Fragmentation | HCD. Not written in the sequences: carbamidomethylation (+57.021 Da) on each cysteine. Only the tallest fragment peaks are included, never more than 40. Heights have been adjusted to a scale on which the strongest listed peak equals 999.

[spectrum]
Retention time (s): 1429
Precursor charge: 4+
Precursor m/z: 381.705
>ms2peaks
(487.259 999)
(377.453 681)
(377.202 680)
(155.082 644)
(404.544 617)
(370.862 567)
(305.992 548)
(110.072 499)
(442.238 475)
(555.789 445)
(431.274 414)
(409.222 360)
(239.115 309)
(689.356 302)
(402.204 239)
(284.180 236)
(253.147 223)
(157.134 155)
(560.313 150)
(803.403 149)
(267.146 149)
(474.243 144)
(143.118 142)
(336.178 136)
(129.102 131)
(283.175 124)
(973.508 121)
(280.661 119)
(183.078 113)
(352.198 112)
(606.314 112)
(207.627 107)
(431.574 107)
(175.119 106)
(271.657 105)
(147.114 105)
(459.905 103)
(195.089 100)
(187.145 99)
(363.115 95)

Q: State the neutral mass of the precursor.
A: 1522.791 Da = 4 × (m/z − 1.00728).

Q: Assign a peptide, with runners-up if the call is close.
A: QALTHGLNEEQRK
Est. probability: 0.99

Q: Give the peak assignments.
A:
- Imm-H, 110.072
- y1-H2O, 129.102
- y1, 147.114
- b2-NH3, 183.078
- int. HG, 195.089
- y3-NH3++, 207.627
- int. TH, 239.115
- b5-H2O++, 267.146
- y4-H2O++, 271.657
- y4++, 280.661
- y5-H2O++, 336.178
- b7-H2O++, 352.198
- y9+++, 370.862
- p-H2O++++, 377.202
- p-NH3++++, 377.453
- y6++, 402.204
- y10+++, 404.544
- b8-H2O++, 409.222
- y3, 431.274
- y11+++, 442.238
- b12+++, 459.905
- y8++, 487.259
- y9++, 555.789
- y4, 560.313
- y10++, 606.314
- y5, 689.356
- y6, 803.403
- y8, 973.508

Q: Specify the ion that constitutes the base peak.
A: m/z: 487.259 | Ion: y8++ | Description: the last 8 residues (GLNEEQRK), charge 2+

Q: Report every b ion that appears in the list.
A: b12.

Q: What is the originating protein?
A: Importin-7 (IPO7, O95373), residues 978 to 990.